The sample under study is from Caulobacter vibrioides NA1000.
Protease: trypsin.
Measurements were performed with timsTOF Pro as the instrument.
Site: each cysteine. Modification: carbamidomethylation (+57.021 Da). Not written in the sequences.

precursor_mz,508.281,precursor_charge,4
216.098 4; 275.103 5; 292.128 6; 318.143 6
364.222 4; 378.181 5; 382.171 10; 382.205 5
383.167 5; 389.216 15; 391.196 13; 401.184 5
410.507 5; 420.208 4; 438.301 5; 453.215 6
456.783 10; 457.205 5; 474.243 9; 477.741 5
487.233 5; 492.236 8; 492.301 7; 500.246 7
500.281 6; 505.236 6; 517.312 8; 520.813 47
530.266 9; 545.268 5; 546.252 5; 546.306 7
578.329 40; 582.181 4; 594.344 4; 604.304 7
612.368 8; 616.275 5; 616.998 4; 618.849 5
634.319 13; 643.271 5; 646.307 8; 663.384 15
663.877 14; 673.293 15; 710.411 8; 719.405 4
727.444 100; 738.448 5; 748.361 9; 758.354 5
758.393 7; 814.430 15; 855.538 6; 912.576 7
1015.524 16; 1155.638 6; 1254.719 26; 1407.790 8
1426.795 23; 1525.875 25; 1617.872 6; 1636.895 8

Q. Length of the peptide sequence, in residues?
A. It contains 19 residues.

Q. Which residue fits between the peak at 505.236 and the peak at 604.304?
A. Gap: 99.068 | Match: valine (V) | Residue mass: 99.068

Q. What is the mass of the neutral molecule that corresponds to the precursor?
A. In daltons, 2029.095, from (m/z − 1.00728) × 4.

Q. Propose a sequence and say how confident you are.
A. NVYQVTAVDGAGKPLKVDR
Certainty: confident, 99%

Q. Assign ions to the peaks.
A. int YQ (292.128), y6++ (364.222), y3 (389.216), int VYQ (391.196), y8++ (456.783), b4-H2O (487.233), y9++ (492.301), y4-NH3 (500.281), b4 (505.236), y4 (517.312), y10++ (520.813), y11++ (578.329), b5 (604.304), y12-H2O++ (618.849), y13++ (663.384), y6-NH3 (710.411), y6 (727.444), b7-H2O (758.393), y7 (855.538), y8 (912.576), y11 (1155.638), y12 (1254.719), y14 (1426.795), y15 (1525.875), y16-NH3 (1636.895)

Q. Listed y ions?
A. y3, y4, y6, y7, y8, y9, y10, y11, y12, y13, y14 and y15.

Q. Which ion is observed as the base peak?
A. Peak m/z 727.444 -> y6: the last 6 residues (PLKVDR), charge 1+.